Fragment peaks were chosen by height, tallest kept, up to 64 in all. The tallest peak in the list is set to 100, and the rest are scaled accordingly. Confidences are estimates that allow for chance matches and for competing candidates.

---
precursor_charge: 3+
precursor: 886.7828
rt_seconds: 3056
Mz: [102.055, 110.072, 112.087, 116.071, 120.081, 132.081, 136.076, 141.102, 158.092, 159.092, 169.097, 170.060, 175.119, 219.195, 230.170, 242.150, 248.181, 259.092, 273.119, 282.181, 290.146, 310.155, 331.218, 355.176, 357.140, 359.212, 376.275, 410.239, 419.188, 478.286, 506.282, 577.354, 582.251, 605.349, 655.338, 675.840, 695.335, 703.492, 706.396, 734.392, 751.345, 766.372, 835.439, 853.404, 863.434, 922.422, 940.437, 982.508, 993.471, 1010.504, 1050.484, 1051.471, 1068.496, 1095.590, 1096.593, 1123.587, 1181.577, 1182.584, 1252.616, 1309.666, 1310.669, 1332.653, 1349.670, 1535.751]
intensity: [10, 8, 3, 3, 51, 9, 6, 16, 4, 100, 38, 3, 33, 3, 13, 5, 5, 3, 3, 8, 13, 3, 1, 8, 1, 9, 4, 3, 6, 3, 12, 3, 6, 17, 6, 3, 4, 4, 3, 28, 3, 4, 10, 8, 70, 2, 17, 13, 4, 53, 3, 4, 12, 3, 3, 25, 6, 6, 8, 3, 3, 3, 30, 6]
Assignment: [TMT6plex]-EFVEEFIWPAIQSSALYEDR (confidence 99%)
Modified residues: a TMT 6/10/11-plex tag on the N-terminus; Monoisotopic mass: 2657.3216 Da; Precursor error: +1.9 ppm; Backbone bonds with an ion: 19 of 19; Organism: Homo sapiens; Neutral mass: 2657.327 Da; Residues whose order the peaks leave open: none
What each peak is: imm E (102.055), imm R-NH3 (112.087), imm F (120.081), imm Y (136.076), internal PA-CO (141.102), y(1)-NH3 (158.092), imm W (159.092), internal PA (169.097), y(1) (175.119), intact tag (230.170), internal IQ (242.150), internal EE (259.092), y(2)-NH3 (273.119), internal PAI (282.181), y(2) (290.146), a(1) (331.218), internal WPA (355.176), b(1) (359.212), internal PAIQ (410.239), y(3) (419.188), a(2) (478.286), b(2) (506.282), a(3) (577.354), y(4) (582.251), b(3) (605.349), y(5) (695.335), a(4) (706.396), b(4) (734.392), y(6) (766.372), a(5) (835.439), y(7) (853.404), b(5) (863.434), y(8)-H2O (922.422), y(8) (940.437), a(6) (982.508), b(6) (1010.504), y(9)-H2O (1050.484), y(9)-NH3 (1051.471), y(9) (1068.496), a(7) (1095.590), a(7) iso1 (1096.593), b(7) (1123.587), y(10) (1181.577), y(10) iso1 (1182.584), y(11) (1252.616), b(8) (1309.666), b(8) iso1 (1310.669), y(12)-NH3 (1332.653), y(12) (1349.670), y(13) (1535.751)

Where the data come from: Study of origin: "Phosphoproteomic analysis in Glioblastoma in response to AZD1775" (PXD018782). The biological material was derived from Homo sapiens. Protease used: trypsin. Precursor fragmentation: HCD.